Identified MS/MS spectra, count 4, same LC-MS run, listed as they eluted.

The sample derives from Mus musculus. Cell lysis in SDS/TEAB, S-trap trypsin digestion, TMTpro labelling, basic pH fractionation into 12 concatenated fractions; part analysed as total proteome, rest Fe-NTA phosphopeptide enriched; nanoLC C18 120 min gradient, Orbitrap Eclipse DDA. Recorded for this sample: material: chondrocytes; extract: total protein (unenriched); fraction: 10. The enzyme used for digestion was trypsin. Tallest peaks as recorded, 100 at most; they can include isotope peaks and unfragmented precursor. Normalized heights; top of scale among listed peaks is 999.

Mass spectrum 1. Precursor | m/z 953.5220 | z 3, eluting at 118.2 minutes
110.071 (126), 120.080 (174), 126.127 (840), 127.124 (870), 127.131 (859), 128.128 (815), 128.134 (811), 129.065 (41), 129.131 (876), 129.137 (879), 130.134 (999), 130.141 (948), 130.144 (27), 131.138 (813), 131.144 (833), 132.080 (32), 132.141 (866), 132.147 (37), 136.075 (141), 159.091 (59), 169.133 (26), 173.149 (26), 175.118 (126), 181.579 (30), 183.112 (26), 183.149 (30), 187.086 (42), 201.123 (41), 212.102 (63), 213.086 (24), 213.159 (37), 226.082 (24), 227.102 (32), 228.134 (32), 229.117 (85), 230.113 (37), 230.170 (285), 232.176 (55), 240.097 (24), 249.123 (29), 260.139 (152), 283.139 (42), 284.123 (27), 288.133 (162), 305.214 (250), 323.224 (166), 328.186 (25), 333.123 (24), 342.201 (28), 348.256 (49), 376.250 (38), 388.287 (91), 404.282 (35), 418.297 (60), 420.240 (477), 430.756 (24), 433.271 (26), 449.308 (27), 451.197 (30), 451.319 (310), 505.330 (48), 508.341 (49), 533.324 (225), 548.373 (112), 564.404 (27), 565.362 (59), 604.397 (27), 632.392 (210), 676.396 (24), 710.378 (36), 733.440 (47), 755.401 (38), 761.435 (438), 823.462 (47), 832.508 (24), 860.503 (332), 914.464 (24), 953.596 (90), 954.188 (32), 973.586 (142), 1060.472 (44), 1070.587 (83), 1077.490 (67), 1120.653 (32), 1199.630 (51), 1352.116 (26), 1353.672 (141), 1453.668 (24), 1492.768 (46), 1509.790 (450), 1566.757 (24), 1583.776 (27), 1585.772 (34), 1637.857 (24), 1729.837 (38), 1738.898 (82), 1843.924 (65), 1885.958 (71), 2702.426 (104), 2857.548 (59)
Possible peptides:
1) [TMTpro]-DIVEVLFTQPNVELNQQNK[TMTpro] with a sodium ion in place of a proton (+21.982 Da); the site is not settled 0.90
Marked peaks:
- Imm-F, 120.080
- reporter ion, 126.127
- reporter ion, 127.124
- reporter ion, 127.131
- reporter ion, 128.128
- reporter ion, 128.134
- reporter ion, 129.131
- reporter ion, 129.137
- reporter ion, 130.134
- reporter ion, 130.141
- reporter ion, 130.144
- reporter ion, 131.138
- reporter ion, 131.144
- reporter ion, 132.141
- reporter ion, 132.147
- int(VE-CO), 201.123
- int(PN), 212.102
- int(IV), 213.159
- int(LN), 228.134
- int(VE), 229.117
- int(TQ), 230.113
- int(FT), 249.123
- whole tag, 305.214
- int(VEV), 328.186
- int(IVE), 342.201
- b1, 420.240
- y1, 451.319
- a2, 505.330
- b2, 533.324
- y2, 565.362
- a3, 604.397
- b3, 632.392
- y3-NH3, 676.396
- a4, 733.440
- y10 2+, 755.401
- b4, 761.435
- a5, 832.508
- b5, 860.503
- b6, 973.586
- b7, 1120.653
- y7, 1199.630
- y10-NH3, 1492.768
- y10, 1509.790
- y11, 1637.857
- y12, 1738.898
- y13, 1885.958

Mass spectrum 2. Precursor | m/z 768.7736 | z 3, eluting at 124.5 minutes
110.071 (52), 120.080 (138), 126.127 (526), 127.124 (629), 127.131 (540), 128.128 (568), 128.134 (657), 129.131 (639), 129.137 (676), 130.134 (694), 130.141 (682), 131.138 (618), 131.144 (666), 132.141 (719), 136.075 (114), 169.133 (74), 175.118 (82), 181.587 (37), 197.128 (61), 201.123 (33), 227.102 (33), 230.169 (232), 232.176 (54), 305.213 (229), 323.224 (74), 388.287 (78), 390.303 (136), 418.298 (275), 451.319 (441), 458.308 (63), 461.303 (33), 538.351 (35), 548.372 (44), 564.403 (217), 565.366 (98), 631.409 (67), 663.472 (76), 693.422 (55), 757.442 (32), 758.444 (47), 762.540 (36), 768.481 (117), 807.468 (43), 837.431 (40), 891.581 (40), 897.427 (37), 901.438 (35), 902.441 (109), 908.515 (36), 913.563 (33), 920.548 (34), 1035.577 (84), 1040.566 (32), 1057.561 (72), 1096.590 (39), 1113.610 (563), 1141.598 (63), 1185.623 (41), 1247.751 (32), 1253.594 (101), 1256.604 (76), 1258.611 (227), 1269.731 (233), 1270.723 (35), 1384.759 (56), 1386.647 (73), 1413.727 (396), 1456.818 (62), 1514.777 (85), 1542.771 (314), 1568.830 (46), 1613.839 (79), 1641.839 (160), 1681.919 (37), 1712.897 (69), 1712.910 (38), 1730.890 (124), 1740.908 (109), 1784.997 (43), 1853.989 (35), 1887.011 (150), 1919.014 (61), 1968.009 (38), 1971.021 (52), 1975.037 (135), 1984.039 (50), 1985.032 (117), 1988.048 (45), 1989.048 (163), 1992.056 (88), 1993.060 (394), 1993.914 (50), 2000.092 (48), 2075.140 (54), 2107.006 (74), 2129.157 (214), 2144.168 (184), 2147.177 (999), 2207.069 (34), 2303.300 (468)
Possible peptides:
1) [TMTpro]-IFQNLDGALDEVVLK[TMTpro] and a sodium ion in place of a proton (+21.982 Da), position not fixed by the fragments 0.90
Marked peaks:
- Imm-F, 120.080
- reporter ion, 126.127
- reporter ion, 127.124
- reporter ion, 127.131
- reporter ion, 128.128
- reporter ion, 128.134
- reporter ion, 129.131
- reporter ion, 129.137
- reporter ion, 130.134
- reporter ion, 130.141
- reporter ion, 131.138
- reporter ion, 131.144
- reporter ion, 132.141
- whole tag, 305.213
- a1, 390.303
- b1, 418.298
- y1, 451.319
- y2, 564.403
- b2, 565.366
- y3, 663.472
- b3, 693.422
- y4, 762.540
- b4, 807.468
- y5, 891.581
- b5, 920.548
- b6, 1057.561
- b8, 1185.623
- y9, 1247.751
- y10, 1384.759
- b10, 1413.727
- a11, 1514.777
- b11, 1542.771
- a12, 1613.839
- b12, 1641.839
- a13, 1712.910
- b13, 1740.908
- b14, 1853.989
- y14, 1887.011

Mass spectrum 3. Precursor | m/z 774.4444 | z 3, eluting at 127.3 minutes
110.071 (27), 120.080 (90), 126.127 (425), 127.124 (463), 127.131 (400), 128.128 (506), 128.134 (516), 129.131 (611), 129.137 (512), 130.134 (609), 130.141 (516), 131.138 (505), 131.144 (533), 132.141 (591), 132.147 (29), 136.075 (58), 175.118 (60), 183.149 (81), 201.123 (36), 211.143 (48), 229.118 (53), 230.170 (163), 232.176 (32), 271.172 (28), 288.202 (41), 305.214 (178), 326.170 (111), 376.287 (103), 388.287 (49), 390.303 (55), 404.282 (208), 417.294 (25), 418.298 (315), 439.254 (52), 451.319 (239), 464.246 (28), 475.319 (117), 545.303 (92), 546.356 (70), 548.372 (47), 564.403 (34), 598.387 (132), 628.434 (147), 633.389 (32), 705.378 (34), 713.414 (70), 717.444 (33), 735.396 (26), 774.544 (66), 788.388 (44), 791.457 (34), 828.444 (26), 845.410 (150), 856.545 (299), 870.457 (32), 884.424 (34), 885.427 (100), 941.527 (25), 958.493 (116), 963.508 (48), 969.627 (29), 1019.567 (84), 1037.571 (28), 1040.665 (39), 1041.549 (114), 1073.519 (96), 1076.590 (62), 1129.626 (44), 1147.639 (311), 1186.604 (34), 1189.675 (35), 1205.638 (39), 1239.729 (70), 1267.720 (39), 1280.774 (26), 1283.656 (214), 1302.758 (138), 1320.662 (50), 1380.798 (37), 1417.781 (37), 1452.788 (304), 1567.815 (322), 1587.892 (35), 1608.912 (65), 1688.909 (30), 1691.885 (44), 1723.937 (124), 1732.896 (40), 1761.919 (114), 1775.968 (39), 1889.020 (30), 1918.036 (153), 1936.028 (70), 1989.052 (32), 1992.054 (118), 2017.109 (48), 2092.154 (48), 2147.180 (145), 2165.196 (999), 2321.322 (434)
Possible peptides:
1) [TMTpro]-VAASTGIDLLLLDDFK[TMTpro], carrying a sodium ion in place of a proton (+21.982 Da) at an undetermined site 0.90
Marked peaks:
- Imm-F, 120.080
- reporter ion, 126.127
- reporter ion, 127.124
- reporter ion, 127.131
- reporter ion, 128.128
- reporter ion, 128.134
- reporter ion, 129.131
- reporter ion, 129.137
- reporter ion, 130.134
- reporter ion, 130.141
- reporter ion, 131.138
- reporter ion, 131.144
- reporter ion, 132.141
- reporter ion, 132.147
- whole tag, 305.214
- a1, 376.287
- b1, 404.282
- y1, 451.319
- b2, 475.319
- b3, 546.356
- y2, 598.387
- b4, 633.389
- y3, 713.414
- b6, 791.457
- y4, 828.444
- y5, 941.527
- b8, 1041.549
- a10, 1239.729
- b10, 1267.720
- y8, 1280.774
- b11, 1380.798
- y9, 1417.781
- y11, 1587.892
- b13, 1608.912
- b14, 1723.937
- y13, 1775.968
- y15, 1918.036
- p, 2321.322

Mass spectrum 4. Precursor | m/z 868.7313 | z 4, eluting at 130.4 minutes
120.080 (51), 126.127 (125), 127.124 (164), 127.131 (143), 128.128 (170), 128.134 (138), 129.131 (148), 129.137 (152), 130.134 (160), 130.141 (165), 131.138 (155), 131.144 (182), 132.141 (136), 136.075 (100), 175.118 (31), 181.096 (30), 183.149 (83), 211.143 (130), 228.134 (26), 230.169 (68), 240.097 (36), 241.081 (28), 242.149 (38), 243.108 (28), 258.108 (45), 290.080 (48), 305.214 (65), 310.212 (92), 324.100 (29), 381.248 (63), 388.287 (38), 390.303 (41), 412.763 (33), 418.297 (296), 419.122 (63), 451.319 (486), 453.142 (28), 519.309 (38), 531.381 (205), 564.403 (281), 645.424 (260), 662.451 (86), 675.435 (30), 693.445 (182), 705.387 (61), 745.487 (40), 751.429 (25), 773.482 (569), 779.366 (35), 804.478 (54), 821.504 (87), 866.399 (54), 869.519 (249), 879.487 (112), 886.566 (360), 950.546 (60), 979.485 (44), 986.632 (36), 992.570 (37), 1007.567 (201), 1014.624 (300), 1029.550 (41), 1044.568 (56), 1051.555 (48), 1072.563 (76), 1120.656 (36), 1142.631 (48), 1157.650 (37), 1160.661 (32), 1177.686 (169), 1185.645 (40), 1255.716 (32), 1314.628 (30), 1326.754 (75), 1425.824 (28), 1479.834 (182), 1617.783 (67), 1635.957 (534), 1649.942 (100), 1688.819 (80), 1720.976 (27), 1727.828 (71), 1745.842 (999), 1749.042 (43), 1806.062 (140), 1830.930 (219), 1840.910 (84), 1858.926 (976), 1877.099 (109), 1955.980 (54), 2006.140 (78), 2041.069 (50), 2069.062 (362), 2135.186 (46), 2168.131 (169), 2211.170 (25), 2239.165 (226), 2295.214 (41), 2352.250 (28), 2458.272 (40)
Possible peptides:
1) [TMTpro]-LLNQLQYC[Carbamidomethyl]EEAGIPLVAIIGEQELK[TMTpro] and a sodium ion in place of a proton (+21.982 Da), position not fixed by the fragments 0.90
Marked peaks:
- reporter ion, 126.127
- reporter ion, 127.124
- reporter ion, 127.131
- reporter ion, 128.128
- reporter ion, 128.134
- reporter ion, 129.131
- reporter ion, 129.137
- reporter ion, 130.134
- reporter ion, 130.141
- reporter ion, 131.138
- reporter ion, 131.144
- reporter ion, 132.141
- Imm-Y, 136.075
- int(IP-CO), 183.149
- int(IP), 211.143
- int(LN), 228.134
- int(EQ-H2O), 240.097
- int(QL), 242.149
- int(NQ), 243.108
- int(EQ), 258.108
- whole tag, 305.214
- int(PLV), 310.212
- int(YC[Carbamidomethyl]), 324.100
- int(GIPL), 381.248
- a1, 390.303
- b1, 418.297
- y1, 451.319
- b2, 531.381
- y2, 564.403
- b3, 645.424
- y3-H2O, 675.435
- y3, 693.445
- a4, 745.487
- b4, 773.482
- y4-NH3, 804.478
- y4, 821.504
- b5, 886.566
- y5, 950.546
- a6, 986.632
- y6, 1007.567
- b6, 1014.624
- y7, 1120.656
- b7-NH3, 1160.661
- b7, 1177.686
- b10, 1617.783
- b11, 1688.819
- b12-H2O, 1727.828
- b12, 1745.842
- a13, 1830.930
- b13-H2O, 1840.910
- b13, 1858.926
- b14, 1955.980
- a15, 2041.069
- b15, 2069.062
- y17, 2135.186
- b16, 2168.131
- a17, 2211.170
- b17, 2239.165
- y18, 2295.214
- b18, 2352.250
- y19, 2458.272